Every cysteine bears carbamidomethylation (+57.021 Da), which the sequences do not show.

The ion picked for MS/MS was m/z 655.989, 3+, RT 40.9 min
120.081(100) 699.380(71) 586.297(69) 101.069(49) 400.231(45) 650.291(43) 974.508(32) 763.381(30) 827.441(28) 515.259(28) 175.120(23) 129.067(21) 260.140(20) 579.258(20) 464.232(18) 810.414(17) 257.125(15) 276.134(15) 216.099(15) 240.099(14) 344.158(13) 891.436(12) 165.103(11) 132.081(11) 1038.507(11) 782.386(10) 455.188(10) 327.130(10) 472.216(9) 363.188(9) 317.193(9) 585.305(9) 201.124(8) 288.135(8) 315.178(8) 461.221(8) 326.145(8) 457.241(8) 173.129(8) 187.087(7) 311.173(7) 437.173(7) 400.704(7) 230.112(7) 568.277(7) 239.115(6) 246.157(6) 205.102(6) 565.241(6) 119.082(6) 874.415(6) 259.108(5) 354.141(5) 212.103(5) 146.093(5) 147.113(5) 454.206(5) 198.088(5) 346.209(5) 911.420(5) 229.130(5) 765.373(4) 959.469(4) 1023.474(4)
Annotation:
175.120 → y1
246.157 → y2
317.193 → y3
464.232 → y4
579.258 → y5
650.291 → y6
763.381 → y7
891.436 → y8
1038.507 → y9
201.124 → b2
457.241 → b4
585.305 → b5
229.130 → y2-NH3
400.231 → y4-CH4SO
515.259 → y5-CH4SO
586.297 → y6-CH4SO
699.380 → y7-CH4SO
827.441 → y8-CH4SO
874.415 → y8-NH3
974.508 → y9-CH4SO
311.173 → b3-H2O
568.277 → b5-NH3
782.386 → b7-H2O
911.420 → b8-NH3
173.129 → a2
326.145 → int. SQQ-H2O
344.158 → int. SQQ
472.216 → int. SQQQ
120.081 → imm(F)
Leading candidate: ISQQQNTQFQLADM(+15.99)AAR
Confidence in the match: 0.99
Modifications: oxidation on M14
Chemical formula: C81H132N26O29S
Backbone bonds with an ion: 12 of 16
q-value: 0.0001
Observed mass: 1964.945 Da
Residues the ladder does not order: I1-S2, N6-Q8

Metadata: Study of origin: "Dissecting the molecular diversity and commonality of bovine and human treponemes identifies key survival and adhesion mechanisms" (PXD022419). Protease for the digest: trypsin. Spectra from Q Exactive.